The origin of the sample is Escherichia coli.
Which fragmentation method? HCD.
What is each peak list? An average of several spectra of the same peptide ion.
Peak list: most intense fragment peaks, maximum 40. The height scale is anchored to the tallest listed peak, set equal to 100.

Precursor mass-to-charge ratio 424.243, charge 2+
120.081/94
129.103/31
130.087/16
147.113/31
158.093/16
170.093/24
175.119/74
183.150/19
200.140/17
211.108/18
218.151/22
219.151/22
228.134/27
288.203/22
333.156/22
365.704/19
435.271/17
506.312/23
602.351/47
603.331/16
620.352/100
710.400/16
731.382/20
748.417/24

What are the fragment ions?
175.119 -> y1, 288.203 -> y2, 435.271 -> y3, 506.312 -> y4, 620.352 -> y5, 748.417 -> y6, 228.134 -> b2, 158.093 -> y1-NH3, 603.331 -> y5-NH3, 731.382 -> y6-NH3, 211.108 -> b2-NH3, 200.140 -> a2, 333.156 -> internal NAF, 120.081 -> imm F

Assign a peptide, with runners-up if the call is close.
VQNAFIR
Estimated probability: 99%

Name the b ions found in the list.
b2.

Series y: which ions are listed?
y1, y2, y3, y4, y5 and y6.

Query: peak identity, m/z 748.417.
m/z 748.417 is y6: the last 6 residues (QNAFIR), charge 1+.

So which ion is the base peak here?
Peak at m/z 620.352, assigned y5: the last 5 residues (NAFIR), charge 1+.